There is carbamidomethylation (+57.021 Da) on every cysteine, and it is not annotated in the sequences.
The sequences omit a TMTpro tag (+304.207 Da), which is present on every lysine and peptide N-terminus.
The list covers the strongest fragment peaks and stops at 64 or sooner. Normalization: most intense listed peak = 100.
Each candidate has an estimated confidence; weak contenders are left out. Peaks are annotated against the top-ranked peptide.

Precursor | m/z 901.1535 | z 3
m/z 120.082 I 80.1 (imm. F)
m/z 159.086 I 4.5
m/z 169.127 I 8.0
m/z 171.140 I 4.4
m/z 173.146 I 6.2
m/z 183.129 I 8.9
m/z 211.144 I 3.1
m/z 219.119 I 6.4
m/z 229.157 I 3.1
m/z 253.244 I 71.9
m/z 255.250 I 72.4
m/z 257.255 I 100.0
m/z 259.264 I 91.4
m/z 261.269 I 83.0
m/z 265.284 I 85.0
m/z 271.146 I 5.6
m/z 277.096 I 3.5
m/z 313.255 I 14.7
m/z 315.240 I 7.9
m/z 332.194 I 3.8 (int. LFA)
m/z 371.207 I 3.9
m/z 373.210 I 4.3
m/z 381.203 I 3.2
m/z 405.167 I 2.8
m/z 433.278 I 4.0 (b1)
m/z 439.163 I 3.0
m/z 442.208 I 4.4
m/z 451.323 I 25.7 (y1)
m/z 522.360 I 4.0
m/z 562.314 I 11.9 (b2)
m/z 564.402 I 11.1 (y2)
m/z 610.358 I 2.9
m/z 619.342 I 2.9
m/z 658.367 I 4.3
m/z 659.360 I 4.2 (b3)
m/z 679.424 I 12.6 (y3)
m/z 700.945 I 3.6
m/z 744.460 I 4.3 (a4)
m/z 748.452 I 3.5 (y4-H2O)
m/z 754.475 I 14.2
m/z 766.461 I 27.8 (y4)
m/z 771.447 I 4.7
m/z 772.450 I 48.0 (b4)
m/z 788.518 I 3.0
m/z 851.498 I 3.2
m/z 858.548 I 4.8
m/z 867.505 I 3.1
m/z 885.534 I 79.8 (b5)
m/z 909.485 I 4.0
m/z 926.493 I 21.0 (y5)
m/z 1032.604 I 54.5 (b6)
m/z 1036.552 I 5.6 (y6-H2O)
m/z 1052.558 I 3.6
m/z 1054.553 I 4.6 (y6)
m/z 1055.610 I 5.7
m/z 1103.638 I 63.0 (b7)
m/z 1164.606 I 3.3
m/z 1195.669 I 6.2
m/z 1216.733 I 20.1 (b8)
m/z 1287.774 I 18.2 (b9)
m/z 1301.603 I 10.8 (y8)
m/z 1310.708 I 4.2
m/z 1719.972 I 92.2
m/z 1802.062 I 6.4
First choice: QEPLLFALAICSQCSDIK - 99%
Modified residues: only the fixed ones
Formula: C107[13C]14H199N25[15N]4O35S2
Theoretical neutral mass: 2700.4476 Da
Share of listed intensity explained: 40%
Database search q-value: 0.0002
Precursor neutral mass: 2700.439 Da

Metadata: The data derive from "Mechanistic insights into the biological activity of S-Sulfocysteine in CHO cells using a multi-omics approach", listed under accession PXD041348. Sample species: Cricetulus griseus. Recorded for this sample: run type: fraction series; strain: CHO-K1 GS; material: cells; extract: tryptic peptides, high pH reversed-phase fraction; fraction: fraction 4. The sample was digested using trypsin. Source instrument: timsTOF Pro.